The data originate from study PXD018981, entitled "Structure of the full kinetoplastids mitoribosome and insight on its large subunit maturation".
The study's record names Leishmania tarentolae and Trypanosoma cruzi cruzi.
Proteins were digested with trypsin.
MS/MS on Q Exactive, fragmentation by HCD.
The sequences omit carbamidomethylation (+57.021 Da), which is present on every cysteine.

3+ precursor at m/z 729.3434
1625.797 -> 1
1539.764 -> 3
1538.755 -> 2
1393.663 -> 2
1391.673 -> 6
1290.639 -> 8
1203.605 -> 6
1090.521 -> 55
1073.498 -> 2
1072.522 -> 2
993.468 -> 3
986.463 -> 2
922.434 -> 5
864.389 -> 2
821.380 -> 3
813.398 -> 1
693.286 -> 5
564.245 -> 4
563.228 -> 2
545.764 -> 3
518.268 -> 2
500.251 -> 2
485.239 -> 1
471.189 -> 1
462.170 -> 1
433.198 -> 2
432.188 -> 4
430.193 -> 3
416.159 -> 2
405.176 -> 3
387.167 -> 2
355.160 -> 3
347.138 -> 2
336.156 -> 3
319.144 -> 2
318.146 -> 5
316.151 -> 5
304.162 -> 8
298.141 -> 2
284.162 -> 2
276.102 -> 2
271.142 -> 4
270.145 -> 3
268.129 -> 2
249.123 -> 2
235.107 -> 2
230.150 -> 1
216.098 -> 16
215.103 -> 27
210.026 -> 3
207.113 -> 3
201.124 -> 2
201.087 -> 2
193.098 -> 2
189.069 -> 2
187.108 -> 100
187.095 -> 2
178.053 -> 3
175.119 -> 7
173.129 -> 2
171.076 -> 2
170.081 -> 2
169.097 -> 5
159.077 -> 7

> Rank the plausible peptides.
DVTGGMSFTSLPATKEMEER [0.99]

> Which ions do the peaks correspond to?
175.119 = y1 +R | 304.162 = y2 +E | 564.245 = y4 +ME | 693.286 = y5 +E | 821.380 = y6 +K | 922.434 = y7 +T | 993.468 = y8 +A | 1090.521 = y9 +P | 545.764 = y9 2+ | 1203.605 = y10 +L | 1290.639 = y11 +S | 1391.673 = y12 +T | 1538.755 = y13 +F | 1625.797 = y14 +S | 813.398 = y14 2+ | 986.463 = y18 2+ | 215.103 = b2 +DV | 316.151 = b3 +T | 430.193 = b5 +GG | 1073.498 = y9-NH3 | 298.141 = b3-H2O | 355.160 = b4-H2O | 187.108 = a2 | 159.077 = TG internal | 169.097 = PA internal | 173.129 = VT-CO internal | 189.069 = GM internal | 201.124 = VT internal | 207.113 = SF-CO internal | 216.098 = TGG internal | 230.150 = TK internal | 235.107 = SF internal | 249.123 = FT internal | 270.145 = PAT internal | 276.102 = GMS internal | 318.146 = SFT-H2O internal | 336.156 = SFT internal | 347.138 = TGGM internal | 1539.764 = y13 iso1

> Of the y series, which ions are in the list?
y1, y2, y4, y5, y6, y7, y8, y9, y10, y11, y12, y13, y14 and y18.